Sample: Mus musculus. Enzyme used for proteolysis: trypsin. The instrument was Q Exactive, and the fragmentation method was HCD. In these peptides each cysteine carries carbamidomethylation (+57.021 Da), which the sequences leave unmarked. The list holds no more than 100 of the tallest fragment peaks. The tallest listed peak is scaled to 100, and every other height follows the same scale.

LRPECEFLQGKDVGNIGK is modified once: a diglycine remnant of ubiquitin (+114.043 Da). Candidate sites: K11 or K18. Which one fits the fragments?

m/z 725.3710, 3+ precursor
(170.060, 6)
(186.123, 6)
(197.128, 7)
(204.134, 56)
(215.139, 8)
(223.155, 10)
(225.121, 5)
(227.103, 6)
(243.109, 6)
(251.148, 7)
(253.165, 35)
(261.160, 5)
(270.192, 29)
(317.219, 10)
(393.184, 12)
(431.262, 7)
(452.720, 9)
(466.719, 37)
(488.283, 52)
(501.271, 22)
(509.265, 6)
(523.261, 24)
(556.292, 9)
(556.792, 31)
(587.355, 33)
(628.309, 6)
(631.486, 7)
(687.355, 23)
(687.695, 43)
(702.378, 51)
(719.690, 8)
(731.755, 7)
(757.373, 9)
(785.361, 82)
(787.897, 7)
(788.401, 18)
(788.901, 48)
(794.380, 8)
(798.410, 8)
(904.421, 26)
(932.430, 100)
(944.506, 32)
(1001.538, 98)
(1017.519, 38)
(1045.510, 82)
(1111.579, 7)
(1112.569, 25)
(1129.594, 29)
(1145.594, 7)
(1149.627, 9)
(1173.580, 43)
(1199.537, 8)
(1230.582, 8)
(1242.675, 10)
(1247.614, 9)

K11 carries the modification: LRPECEFLQGK[GG]DVGNIGK. ion(s): y2 at 204.134, y5 at 488.283 and y7 at 702.378 | fits: K11 | does not fit: K18.

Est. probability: 99%
Peak labels:
ion	m/z
y2-H2O	186.123
y2	204.134
PE internal	227.103
b2-NH3	253.165
FL internal	261.160
b2	270.192
y3	317.219
b6++	393.184
y4	431.262
b7++	466.719
y5	488.283
y9++	501.271
b8++	523.261
y10-H2O++	556.292
y10-NH3++	556.792
y6	587.355
y7	702.378
prec-NH3+++	719.690
b6	785.361
b12++	794.380
b7	932.430
y8	944.506
y9	1001.538
a8	1017.519
b8	1045.510
y10-H2O	1111.579
y10-NH3	1112.569
y10	1129.594
b9	1173.580
b10	1230.582
y11	1242.675